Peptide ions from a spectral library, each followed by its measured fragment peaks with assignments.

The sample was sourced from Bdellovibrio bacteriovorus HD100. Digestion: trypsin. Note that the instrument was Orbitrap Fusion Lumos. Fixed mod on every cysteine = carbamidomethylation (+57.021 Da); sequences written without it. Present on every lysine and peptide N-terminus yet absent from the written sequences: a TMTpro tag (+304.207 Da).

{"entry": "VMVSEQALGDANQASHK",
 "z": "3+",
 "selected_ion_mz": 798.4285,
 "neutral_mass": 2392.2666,
 "peaks": [[217.08, 83, "int. SE"], [226.81, 131], [226.83, 171], [233.18, 82], [243.11, 78, "int. NQ"], [294.69, 338, "y2(2+)"], [305.21, 234, "tag ion"], [338.21, 193, "y3(2+)"], [345.14, 159, "int. SEQ"], [352.21, 106], [357.18, 73, "int. ALGD"], [373.73, 122, "y4(2+)"], [376.29, 148, "a1"], [388.29, 183], [404.28, 588, "b1"], [416.73, 280], [425.74, 137], [429.24, 179, "y5-NH3(2+)"], [451.32, 870, "y1"], [477.75, 109], [489.77, 192], [494.78, 120, "y6(2+)"], [521.78, 66, "y7-NH3(2+)"], [525.28, 499], [530.30, 257, "y7(2+)"], [535.32, 547, "b2"], [587.81, 81, "y8(2+)"], [588.38, 658, "y2"], [606.40, 72, "a3"], [616.32, 167, "y9(2+)"], [634.39, 1000, "b3"], [672.86, 126, "y10(2+)"], [675.41, 864, "y3"], [721.42, 447, "b4"], [746.45, 549, "y4"], [792.76, 281, "parent-NH3(3+)"], [822.47, 63, "a5"], [824.42, 69], [824.92, 91], [832.46, 90, "b5-H2O"], [850.47, 509, "b5"], [857.48, 138, "y5-NH3"], [874.51, 104, "y5"], [899.45, 84], [978.52, 483, "b6"], [988.55, 188, "y6"], [996.00, 75], [1049.56, 688, "b7"], [1059.59, 170, "y7"], [1108.06, 105], [1116.57, 123], [1117.07, 438], [1119.58, 199], [1162.65, 271, "b8"], [1214.62, 64, "y9-NH3"], [1219.67, 87, "b9"], [1231.63, 312, "y9"], [1334.70, 196, "b10"], [1344.72, 125, "y10"], [1405.74, 77], [1415.76, 64, "y11"], [1416.76, 73, "y11+i"], [1435.74, 63], [1520.77, 65]]}
Estimated confidence: 99%

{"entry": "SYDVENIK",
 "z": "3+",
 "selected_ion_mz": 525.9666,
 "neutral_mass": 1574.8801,
 "peaks": [[136.08, 408, "immonium Y"], [202.09, 14], [216.10, 49], [226.81, 35], [226.83, 144], [230.17, 16], [233.18, 20], [247.11, 49], [282.71, 30, "y2(2+)"], [285.66, 15], [294.67, 48], [305.21, 64, "tag ion"], [330.14, 12], [348.26, 31], [353.20, 21], [358.14, 24], [362.20, 18], [376.20, 34], [376.25, 130], [388.29, 51], [392.67, 10], [431.72, 26], [440.72, 169], [449.73, 36], [450.32, 34], [451.32, 1000, "y1"], [455.24, 32], [469.23, 31], [477.30, 27], [505.29, 329], [509.30, 19], [548.32, 16], [564.40, 149, "y2"], [570.32, 16], [587.33, 15], [588.33, 314], [606.34, 37], [616.33, 26], [621.42, 198], [633.34, 36], [634.34, 625], [678.45, 281, "y3"], [678.52, 18], [707.40, 20], [751.40, 68, "b4-H2O"], [769.40, 150, "b4"], [774.39, 14], [779.50, 58], [797.40, 201], [799.39, 14], [870.45, 18, "a5"], [880.44, 15, "b5-H2O"], [898.45, 45, "b5"], [955.47, 41], [984.50, 15, "a6"], [1011.49, 11], [1012.49, 158, "b6"], [1155.98, 12]]}
Estimated confidence: 90%

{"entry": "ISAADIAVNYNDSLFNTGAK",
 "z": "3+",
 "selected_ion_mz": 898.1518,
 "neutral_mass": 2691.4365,
 "peaks": [[216.10, 46, "int. NT"], [226.81, 58], [226.83, 347], [230.17, 33], [233.18, 43], [243.39, 29], [250.12, 39, "int. NY-CO"], [262.12, 34, "int. FN"], [278.11, 70, "int. NY"], [285.16, 39, "int. AVN"], [305.21, 35, "tag ion"], [324.21, 36], [363.17, 28, "int. FNT"], [375.13, 45], [381.72, 119], [388.29, 38], [390.30, 38, "a1"], [393.14, 29, "int. YND"], [418.30, 156, "b1"], [438.26, 208], [451.32, 361, "y1"], [462.16, 30], [464.77, 29], [473.78, 311], [490.16, 28], [505.33, 56, "b2"], [507.18, 29, "int. NYND"], [522.36, 168, "y2"], [523.31, 53], [559.18, 27], [576.20, 29], [576.37, 124, "b3"], [579.38, 423, "y3"], [636.40, 29], [647.40, 115, "b4"], [661.87, 134], [662.36, 52], [680.42, 276, "y4"], [745.37, 27], [745.44, 29], [759.99, 28], [761.43, 45], [762.43, 1000, "b5"], [776.47, 47], [777.45, 122, "y5-NH3"], [794.47, 293, "y5"], [819.92, 27], [848.45, 27], [875.51, 422, "b6"], [918.56, 31, "a7"], [923.52, 35, "y6-H2O"], [924.52, 80, "y6-NH3"], [941.53, 273, "y6"], [946.55, 598, "b7"], [1045.62, 319, "b8"], [1054.62, 49, "y7"], [1141.65, 56, "y8"], [1159.67, 156, "b9"], [1256.68, 42, "y9"], [1322.72, 32, "b10"], [1323.72, 35, "b10+i"], [1370.71, 37, "y10"], [2037.75, 26], [2510.43, 27]]}
Estimated confidence: 99%

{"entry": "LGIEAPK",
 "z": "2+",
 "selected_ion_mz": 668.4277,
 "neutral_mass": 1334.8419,
 "peaks": [[226.82, 81], [230.17, 77], [232.18, 30], [233.18, 69], [305.21, 158, "tag ion"], [323.23, 16], [387.24, 57], [388.24, 29], [388.29, 40], [390.30, 122, "a1"], [392.25, 23], [393.25, 29], [394.25, 31], [418.30, 324, "b1"], [419.16, 14], [447.15, 13], [451.32, 106, "y1"], [452.29, 12], [458.27, 15], [459.27, 14], [475.32, 225, "b2"], [503.29, 27], [516.17, 19], [529.79, 13], [530.36, 12, "y2-H2O"], [547.37, 24], [548.37, 1000, "y2"], [560.41, 99, "a3"], [588.40, 226, "b3"], [602.36, 26], [619.41, 312, "y3"], [636.88, 62], [659.43, 42, "parent-H2O(2+)"], [673.40, 42], [689.45, 49, "a4"], [717.45, 478, "b4"], [730.44, 62, "y4-H2O"], [748.45, 178, "y4"], [757.42, 22], [760.49, 50, "a5"], [762.44, 14], [788.48, 536, "b5"], [802.44, 30], [861.54, 43, "y5"], [870.50, 14], [885.54, 17, "b6"], [889.48, 35], [903.55, 31], [918.56, 213, "y6"], [921.55, 21], [942.54, 17], [1013.58, 11], [1031.64, 77], [1103.68, 54], [1106.68, 49], [1157.70, 37], [1174.71, 509], [1179.73, 212], [1180.73, 256]]}
Estimated confidence: 99%